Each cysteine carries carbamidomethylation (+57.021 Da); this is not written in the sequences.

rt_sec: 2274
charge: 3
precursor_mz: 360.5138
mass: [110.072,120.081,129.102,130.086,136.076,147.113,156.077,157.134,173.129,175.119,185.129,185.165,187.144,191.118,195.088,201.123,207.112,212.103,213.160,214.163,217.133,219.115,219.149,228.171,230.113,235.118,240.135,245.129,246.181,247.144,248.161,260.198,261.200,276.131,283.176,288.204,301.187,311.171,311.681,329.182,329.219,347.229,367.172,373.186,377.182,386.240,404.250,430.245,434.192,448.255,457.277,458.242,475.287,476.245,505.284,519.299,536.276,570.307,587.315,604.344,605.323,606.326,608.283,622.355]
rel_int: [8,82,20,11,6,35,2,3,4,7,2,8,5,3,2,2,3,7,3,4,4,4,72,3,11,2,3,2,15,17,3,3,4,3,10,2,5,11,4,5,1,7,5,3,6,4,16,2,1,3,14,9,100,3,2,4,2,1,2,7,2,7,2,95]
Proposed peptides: no confident match
Observed mass: 1078.520 Da

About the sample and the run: Digestion: trypsin. Fragmentation: HCD.